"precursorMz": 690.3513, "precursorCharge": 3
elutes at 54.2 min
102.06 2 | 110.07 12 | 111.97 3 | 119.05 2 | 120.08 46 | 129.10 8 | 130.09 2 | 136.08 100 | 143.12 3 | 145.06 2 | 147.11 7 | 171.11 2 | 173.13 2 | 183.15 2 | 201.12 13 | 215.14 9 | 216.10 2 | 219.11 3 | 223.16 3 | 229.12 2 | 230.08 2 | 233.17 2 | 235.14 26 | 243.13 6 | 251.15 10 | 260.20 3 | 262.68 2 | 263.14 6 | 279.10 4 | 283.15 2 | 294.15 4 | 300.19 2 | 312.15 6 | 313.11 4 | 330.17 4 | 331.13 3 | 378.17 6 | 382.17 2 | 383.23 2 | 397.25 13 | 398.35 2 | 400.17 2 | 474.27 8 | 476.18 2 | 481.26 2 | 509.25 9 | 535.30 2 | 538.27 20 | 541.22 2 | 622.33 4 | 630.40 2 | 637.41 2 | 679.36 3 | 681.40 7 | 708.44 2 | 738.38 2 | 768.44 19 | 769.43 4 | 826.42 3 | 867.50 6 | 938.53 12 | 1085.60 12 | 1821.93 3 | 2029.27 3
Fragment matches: 110.07 = Imm-H, 120.08 = Imm-F, 129.10 = y(1)-H2O, 130.09 = y(1)-NH3, 136.08 = Imm-Y, 143.12 = internal AV-CO, 145.06 = internal SG, 147.11 = y(1), 171.11 = internal AV, 201.12 = internal DL-CO, 216.10 = internal NT, 219.11 = internal FA, 223.16 = internal IH-CO, 229.12 = internal DL, 230.08 = internal DN, 235.14 = a(2), 251.15 = internal IH, 260.20 = y(2), 263.14 = b(2), 279.10 = internal YD, 313.11 = internal DNT-H2O, 331.13 = internal DNT, 378.17 = b(3), 382.17 = internal YFA, 397.25 = y(3), 681.40 = y(6), 768.44 = y(7), 867.50 = y(8), 938.53 = y(9), 1085.60 = y(10)
Ranking:
#1 VYDLDNTYFAVSGNIHIK [confident, 99%]
Modified residues: none
Chemical formula: C95H141N23O29
Share of listed intensity explained: 73%
Bond coverage: 10 of 17
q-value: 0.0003
Measured neutral mass: 2068.032 Da
Order taken from the database: V1-Y2, L4-Y8, G13-I15

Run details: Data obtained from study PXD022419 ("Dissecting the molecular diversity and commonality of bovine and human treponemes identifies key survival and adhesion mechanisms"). Recorded for this sample: organism: Treponema pedis; material: cell pellet. The peptides result from digestion with trypsin. Spectra from Q Exactive.